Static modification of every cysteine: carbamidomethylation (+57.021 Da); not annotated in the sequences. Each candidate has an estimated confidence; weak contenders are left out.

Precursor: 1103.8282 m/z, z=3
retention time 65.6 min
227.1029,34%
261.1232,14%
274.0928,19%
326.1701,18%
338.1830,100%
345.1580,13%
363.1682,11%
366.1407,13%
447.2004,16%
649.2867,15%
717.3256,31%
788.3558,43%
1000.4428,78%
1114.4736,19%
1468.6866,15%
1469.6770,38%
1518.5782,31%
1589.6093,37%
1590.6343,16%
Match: NTFIGTPYWMAPEVIACDENPDATYDYR
Est. probability: 0.90
Modified residues: only the fixed ones
Calculated mass: 3308.4431 Da
Mass error: +6.0 ppm
Bonds covered: 8 of 27
Observed mass: 3308.463 Da
Labelled peaks: PE internal 227.1029 | PY internal 261.1232 | PEV internal 326.1701 | y2 338.1830 | b3-H2O 345.1580 | b3 363.1682 | PYW internal 447.2004 | y5 717.3256 | y6 788.3558 | y8 1000.4428 | y9 1114.4736 | y12 1518.5782 | y13 1589.6093

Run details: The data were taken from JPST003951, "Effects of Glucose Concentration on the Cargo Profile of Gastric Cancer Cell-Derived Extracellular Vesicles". The sample derives from Mus musculus. Experimental condition: strain: GAN-KP gastric cancer cells; material: extracellular vesicles from conditioned medium. Proteins were proteolysed with trypsin. Instrument for these spectra: Q Exactive.